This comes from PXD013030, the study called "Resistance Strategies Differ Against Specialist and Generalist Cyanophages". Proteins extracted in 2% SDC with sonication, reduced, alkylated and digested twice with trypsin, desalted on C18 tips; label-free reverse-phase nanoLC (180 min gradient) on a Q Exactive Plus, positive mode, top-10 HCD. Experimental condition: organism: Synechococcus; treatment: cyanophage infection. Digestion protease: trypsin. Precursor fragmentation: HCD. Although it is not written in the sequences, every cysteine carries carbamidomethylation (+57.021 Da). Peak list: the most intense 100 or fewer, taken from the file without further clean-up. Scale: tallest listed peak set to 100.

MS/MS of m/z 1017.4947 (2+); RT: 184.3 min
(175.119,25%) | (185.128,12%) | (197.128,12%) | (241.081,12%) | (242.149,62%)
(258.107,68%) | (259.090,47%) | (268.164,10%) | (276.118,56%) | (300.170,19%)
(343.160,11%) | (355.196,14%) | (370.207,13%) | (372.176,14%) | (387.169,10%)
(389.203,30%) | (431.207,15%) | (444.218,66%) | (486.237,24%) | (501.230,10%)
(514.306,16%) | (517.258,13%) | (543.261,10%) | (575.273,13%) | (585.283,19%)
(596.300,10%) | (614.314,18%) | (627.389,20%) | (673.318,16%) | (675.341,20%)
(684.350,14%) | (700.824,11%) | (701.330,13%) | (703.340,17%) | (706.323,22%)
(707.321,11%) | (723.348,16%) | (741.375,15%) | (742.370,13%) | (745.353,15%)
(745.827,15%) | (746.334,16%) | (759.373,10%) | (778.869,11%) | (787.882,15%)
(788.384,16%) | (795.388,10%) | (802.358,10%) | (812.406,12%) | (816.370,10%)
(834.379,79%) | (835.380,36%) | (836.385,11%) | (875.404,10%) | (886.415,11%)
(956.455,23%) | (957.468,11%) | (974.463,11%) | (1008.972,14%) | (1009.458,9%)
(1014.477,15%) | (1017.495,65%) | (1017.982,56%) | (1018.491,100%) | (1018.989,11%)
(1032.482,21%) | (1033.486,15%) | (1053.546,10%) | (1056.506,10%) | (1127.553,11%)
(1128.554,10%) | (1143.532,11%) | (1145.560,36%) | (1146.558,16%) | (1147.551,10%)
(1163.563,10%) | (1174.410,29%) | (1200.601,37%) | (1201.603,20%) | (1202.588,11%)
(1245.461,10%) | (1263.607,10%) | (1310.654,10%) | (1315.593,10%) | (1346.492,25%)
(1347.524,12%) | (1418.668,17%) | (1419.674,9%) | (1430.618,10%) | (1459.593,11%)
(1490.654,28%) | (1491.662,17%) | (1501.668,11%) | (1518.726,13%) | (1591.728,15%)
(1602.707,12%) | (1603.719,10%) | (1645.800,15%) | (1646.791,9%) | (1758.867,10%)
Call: MPSAVGYQPTLGTDVGALQE
Probability correct: 0.95
Modified residues: none | Molecular formula: C88H140N22O31S | Error: -1.3 ppm | Intensity explained: 47% | Bonds covered: 12 of 19 | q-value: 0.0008 | Measured neutral mass: 2032.975 Da | Peptide ends: one end was not made by the enzyme | Stretches of unproven order: M1-A4, P9-T10, T13-D14, G16-A17, Q19-E20
Labelled peaks:
mz,ion
242.149,GAL internal
258.107,y2-18
259.090,y2-17
276.118,y2
343.160,DVGA internal
355.196,PSAV internal
370.207,GALQ internal
372.176,y3-17
387.169,b4
389.203,y3
486.237,b5
517.258,y5
543.261,b6
585.283,PTLGTD internal
706.323,b7
707.321,b7 iso1
816.370,b8-18
834.379,b8
835.380,b8 iso1
836.385,b8 iso2
1008.972,prec-17^2
1014.477,b10-18
1017.495,prec^2
1032.482,b10
1033.486,b10 iso1
1127.553,b11-18
1128.554,b11-18 iso1
1145.560,b11
1146.558,b11 iso1
1200.601,y12
1201.603,y12 iso1
1202.588,b12
1310.654,y13-18
1418.668,b14
1419.674,b14 iso1
1645.800,b17
1646.791,b17 iso1
1758.867,b18